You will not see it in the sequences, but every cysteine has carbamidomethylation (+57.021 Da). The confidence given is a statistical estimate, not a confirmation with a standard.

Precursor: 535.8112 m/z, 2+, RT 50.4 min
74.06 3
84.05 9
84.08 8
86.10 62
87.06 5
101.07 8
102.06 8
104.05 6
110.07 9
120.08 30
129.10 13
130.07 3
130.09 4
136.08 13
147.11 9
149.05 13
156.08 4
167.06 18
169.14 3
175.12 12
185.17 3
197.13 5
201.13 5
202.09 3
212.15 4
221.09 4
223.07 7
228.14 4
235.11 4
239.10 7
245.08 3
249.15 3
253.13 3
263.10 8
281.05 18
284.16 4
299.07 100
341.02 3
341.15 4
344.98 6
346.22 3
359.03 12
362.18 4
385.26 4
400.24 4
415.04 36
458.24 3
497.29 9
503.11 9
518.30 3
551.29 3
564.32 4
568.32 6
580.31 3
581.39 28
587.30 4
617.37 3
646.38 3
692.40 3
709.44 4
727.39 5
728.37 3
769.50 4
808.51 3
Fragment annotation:
immonium L/I: 86.10
immonium F: 120.08
y5: 581.39
y1: 175.12
immonium Q-17: 84.05
b2: 263.10
immonium Q: 101.07
a2: 235.11
y6: 709.44
b3: 362.18
y3: 385.26
y6-17: 692.40
y7: 808.51
Leading candidate: FDVQPVPLR
Estimated confidence: 60%
Measured neutral mass: 1069.608 Da

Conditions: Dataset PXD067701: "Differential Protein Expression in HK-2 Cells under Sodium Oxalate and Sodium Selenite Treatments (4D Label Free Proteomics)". The material is from Homo sapiens. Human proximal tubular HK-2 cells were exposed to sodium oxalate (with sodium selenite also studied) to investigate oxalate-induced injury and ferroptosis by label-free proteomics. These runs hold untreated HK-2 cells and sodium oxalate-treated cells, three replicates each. Conditions of this sample: strain: HK-2; material: cells. Protease: trypsin. Spectra from Q Exactive, fragmentation method HCD.